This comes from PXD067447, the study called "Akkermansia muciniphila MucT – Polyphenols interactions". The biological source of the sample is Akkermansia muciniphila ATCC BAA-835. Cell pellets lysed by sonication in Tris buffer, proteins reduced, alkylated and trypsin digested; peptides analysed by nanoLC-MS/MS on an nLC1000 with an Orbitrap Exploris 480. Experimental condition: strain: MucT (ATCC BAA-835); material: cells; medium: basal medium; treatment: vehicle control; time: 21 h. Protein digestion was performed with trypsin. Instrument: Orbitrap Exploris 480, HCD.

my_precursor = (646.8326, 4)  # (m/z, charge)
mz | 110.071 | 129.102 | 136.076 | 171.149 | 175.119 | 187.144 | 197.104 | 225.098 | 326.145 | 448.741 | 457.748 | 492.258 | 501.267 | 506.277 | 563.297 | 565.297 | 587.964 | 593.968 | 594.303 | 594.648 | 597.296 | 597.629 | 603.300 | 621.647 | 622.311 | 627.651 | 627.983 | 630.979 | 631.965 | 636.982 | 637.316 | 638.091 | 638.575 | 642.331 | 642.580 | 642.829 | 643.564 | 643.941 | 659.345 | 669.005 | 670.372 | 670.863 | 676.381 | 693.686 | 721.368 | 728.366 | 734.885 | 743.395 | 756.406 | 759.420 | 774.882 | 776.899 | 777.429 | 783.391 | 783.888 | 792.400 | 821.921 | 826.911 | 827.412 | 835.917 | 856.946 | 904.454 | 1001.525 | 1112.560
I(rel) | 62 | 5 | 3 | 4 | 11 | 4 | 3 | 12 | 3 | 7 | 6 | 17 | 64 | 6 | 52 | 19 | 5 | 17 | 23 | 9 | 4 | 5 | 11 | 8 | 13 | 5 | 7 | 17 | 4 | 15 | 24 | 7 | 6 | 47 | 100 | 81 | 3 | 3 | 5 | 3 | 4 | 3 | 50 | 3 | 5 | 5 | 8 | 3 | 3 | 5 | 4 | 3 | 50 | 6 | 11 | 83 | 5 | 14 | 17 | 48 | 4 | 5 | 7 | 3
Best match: VVRNNRFDQPIEDSHTLGTVMR
Match confidence: almost certain, 99%
Alternative assignments: none
PTMs: none
Theoretical neutral mass: 2583.2976 Da
Precursor error: +1.4 ppm
Backbone bonds with an ion: 12 of 21
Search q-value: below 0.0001
Source protein: Sulfatase (Amuc_0451, B2UNH7)
Position in protein: 115-136
Species: Akkermansia muciniphila
Observed mass: 2583.301 Da
Peak annotations:
| m/z | ion |
|---|---|
| 110.07 | H immonium |
| 171.15 | a2+ |
| 175.12 | y1+ |
| 197.10 | SH-CO internal |
| 225.10 | SH internal |
| 326.15 | SHT internal |
| 448.74 | y8-H2O++ |
| 457.75 | y8++ |
| 492.26 | b8-H2O++ |
| 501.27 | b8++ |
| 506.28 | y4+ |
| 563.30 | y5+ |
| 565.30 | b9++ |
| 597.30 | y20++++ |
| 603.30 | b15+++ |
| 636.98 | b16+++ |
| 637.32 | b16+++ isotope |
| 642.33 | precursor-H2O++++ |
| 642.58 | precursor-NH3++++ |
| 642.83 | precursor-NH3++++ isotope |
| 670.37 | b11++ |
| 676.38 | y6+ |
| 693.69 | b18+++ |
| 728.37 | y13++ |
| 734.89 | b12++ |
| 759.42 | y7-H2O+ |
| 777.43 | y7+ |
| 783.39 | b13-H2O++ |
| 783.89 | b13-NH3++ |
| 792.40 | b13++ |
| 826.91 | b14-H2O++ |
| 827.41 | b14-H2O++ isotope |
| 835.92 | b14++ |
| 904.45 | b15++ |
| 1001.53 | b8+ |
| 1112.56 | b9-NH3+ |